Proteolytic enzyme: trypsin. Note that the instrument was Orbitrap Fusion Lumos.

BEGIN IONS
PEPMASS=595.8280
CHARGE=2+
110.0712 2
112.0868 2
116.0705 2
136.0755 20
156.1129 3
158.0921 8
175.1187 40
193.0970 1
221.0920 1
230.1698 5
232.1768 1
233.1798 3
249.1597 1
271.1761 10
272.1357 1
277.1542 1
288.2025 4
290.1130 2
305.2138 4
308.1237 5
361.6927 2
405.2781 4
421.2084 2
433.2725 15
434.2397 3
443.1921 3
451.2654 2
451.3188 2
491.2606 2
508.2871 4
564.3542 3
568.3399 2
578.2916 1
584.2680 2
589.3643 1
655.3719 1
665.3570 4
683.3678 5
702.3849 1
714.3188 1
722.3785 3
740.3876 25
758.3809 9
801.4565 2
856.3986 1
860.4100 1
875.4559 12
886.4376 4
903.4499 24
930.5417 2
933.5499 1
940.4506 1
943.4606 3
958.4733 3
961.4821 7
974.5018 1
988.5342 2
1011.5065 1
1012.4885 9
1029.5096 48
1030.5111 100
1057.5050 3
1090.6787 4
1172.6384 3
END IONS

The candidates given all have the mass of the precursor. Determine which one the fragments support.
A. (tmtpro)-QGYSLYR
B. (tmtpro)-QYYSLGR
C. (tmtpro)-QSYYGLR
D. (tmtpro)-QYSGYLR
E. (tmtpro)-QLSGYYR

(tmtpro)-QYSGYLR, option D. Matched b and y fragment ions: 5 for A, 3 for B, 7 for C, 9 for D and 3 for E.

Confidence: near certain, 98%
Explained peaks:
175.1187	y1
740.3876	b4
903.4499	b5
136.0755	imm(Y)
433.2725	b1
875.4559	a5
271.1761	y2-NH3
758.3809	y6
158.0921	y1-NH3
683.3678	b3
308.1237	int. YSG
305.2138	whole tag
508.2871	y4
405.2781	a1
288.2025	y2
665.3570	b3-H2O
722.3785	b4-H2O
434.2397	y3-NH3
568.3399	a2
112.0868	imm(R-NH3)
451.2654	y3
491.2606	y4-NH3
421.2084	int. SGYL
290.1130	int. YSG-H2O
249.1597	int. YL-CO
578.2916	y5-NH3
193.0970	int. GY-CO
277.1542	int. YL
221.0920	int. GY
655.3719	a3